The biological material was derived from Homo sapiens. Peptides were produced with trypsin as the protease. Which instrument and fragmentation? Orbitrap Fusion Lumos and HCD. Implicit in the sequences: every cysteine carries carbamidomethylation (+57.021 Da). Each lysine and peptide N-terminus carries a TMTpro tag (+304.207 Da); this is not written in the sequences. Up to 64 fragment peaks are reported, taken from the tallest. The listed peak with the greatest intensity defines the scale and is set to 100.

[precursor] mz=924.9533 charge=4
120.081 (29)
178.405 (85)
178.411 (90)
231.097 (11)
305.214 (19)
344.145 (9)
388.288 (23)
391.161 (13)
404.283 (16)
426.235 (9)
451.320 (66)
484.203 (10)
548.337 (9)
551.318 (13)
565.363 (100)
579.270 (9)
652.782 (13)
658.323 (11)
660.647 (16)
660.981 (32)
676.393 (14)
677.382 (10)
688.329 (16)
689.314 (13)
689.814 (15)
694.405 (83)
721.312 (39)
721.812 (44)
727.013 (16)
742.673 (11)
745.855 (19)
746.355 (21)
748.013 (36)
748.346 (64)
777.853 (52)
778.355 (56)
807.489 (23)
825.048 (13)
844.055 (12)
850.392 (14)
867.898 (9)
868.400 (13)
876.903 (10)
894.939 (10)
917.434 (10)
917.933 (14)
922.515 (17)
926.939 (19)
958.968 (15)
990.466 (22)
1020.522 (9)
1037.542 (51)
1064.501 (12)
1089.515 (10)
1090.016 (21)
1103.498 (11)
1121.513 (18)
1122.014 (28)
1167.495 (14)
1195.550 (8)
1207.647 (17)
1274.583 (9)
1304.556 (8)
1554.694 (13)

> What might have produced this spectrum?
VM[Oxidation]PCEDDHHLPTVQFDFTGIDDLENK
Estimated confidence: confident
Next best: none

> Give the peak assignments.
565.363 → y_2
694.405 → y_3
451.320 → y_1
748.346 → b_16^3 13C
778.355 → b_10^2 13C
777.853 → b_10^2
1037.542 → y_6
721.812 → b_9^2 13C
721.312 → b_9^2
748.013 → b_16^3
660.981 → b_14^3 13C
120.081 → imm F
1122.014 → b_16^2 13C
807.489 → y_4
990.466 → b_14^2
305.214 → cleaved tag
1121.513 → b_16^2
922.515 → y_5
1207.647 → y_8
688.329 → int. PTVQFD
404.283 → b_1
660.647 → b_14^3
917.933 → b_13-H2O^2 13C
676.393 → y_3-H2O
1167.495 → b_7
1554.694 → b_10
391.161 → int. QFD
551.318 → b_2
868.400 → b_12-H2O^2 13C
652.782 → b_8^2
1103.498 → b_7-CH4SO
917.434 → b_13-H2O^2
876.903 → b_12^2
677.382 → y_3-NH3
1020.522 → y_6-NH3
344.145 → int. IDD
548.337 → y_2-NH3
426.235 → int. PTVQ
867.898 → b_12-H2O^2
1304.556 → b_8

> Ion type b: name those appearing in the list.
b1, b2, b7, b8, b9, b10, b12, b14 and b16.

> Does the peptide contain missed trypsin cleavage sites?
Missed cleavages: none.

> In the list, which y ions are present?
y1, y2, y3, y4, y5, y6 and y8.

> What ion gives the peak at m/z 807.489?
m/z 807.489 = y_4; the last 4 residues (LENK), charge 1+.